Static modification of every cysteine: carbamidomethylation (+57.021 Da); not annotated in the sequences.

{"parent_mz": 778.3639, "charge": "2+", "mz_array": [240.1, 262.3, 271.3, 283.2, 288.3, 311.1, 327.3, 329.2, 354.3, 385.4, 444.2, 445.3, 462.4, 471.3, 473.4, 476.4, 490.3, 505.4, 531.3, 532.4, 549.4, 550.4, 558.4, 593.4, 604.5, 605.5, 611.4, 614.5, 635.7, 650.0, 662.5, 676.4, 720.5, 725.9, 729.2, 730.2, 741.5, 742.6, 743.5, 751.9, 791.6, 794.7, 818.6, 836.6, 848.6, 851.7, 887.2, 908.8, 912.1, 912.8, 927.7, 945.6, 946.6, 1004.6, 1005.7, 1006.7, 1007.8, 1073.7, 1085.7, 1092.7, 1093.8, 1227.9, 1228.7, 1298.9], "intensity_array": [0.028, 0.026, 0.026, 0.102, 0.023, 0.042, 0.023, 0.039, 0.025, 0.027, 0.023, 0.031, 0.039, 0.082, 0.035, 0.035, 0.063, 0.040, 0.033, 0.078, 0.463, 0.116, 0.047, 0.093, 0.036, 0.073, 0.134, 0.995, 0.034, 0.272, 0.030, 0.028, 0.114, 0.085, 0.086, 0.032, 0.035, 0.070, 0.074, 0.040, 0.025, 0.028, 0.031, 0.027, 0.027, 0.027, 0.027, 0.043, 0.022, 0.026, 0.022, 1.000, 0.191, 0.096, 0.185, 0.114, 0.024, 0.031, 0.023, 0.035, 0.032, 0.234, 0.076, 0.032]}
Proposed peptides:
1) [Acetyl]-SQAPGQPGASQWGSR, probability 0.80
Observed mass: 1554.713 Da
Fragment assignments:
240.1 → b2-H2O
262.3 → y2
311.1 → b3-H2O
329.2 → b3
473.4 → y9^2
505.4 → y4
593.4 → b6-H2O
611.4 → b6
614.5 → y12^2
650.0 → y13^2
720.5 → y6
791.6 → y7
818.6 → b9-H2O
836.6 → b9
848.6 → y8
927.7 → y9-H2O
945.6 → y9
946.6 → y9+i
1073.7 → y10
1227.9 → y12
1228.7 → y12+i
1298.9 → y13

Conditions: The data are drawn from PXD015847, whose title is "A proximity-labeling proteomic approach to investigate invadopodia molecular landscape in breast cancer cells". The origin of the sample is Homo sapiens. Sample conditions: strain: MDA-MB-231; material: cells; extract: avidin pulldown of biotinylated proteins. The digest was prepared with trypsin. Acquisition was done on LTQ Orbitrap Velos. Expect fragment mass errors of up to 0.5 m/z.